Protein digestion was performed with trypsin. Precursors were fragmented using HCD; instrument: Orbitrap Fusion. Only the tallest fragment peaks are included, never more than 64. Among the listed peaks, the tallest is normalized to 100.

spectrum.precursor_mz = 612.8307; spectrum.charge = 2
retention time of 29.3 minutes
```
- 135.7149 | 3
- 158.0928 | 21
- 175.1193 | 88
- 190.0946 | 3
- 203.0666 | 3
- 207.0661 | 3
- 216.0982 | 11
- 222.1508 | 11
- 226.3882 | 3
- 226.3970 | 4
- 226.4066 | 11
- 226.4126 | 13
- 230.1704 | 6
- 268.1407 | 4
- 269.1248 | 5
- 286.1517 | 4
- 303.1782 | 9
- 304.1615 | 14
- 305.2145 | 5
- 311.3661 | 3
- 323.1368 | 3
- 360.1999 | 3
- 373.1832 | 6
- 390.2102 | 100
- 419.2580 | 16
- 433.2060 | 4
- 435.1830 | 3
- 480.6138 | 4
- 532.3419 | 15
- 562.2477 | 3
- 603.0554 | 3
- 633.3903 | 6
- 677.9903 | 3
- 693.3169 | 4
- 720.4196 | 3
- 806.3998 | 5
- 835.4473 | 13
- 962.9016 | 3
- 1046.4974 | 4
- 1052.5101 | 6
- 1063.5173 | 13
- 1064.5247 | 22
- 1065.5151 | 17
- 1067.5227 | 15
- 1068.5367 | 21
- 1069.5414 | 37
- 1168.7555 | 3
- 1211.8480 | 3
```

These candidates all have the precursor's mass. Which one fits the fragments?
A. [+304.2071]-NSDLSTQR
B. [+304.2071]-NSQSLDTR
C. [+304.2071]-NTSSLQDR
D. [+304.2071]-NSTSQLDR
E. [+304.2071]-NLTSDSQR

The answer is E. b and y ion matches: 4 for A, 3 for B, 3 for C, 3 for D and 10 for E.

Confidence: near certain, 99%
Interpreted peaks: [(158.0928, "y1-NH3"), (175.1193, "y1"), (203.0666, "internal SD"), (216.0982, "internal SQ"), (286.1517, "y2-NH3"), (303.1782, "y2"), (305.2145, "whole tag"), (373.1832, "y3-NH3"), (390.2102, "y3"), (419.2580, "b1"), (532.3419, "b2"), (633.3903, "b3"), (693.3169, "y6"), (720.4196, "b4"), (806.3998, "y7"), (835.4473, "b5")]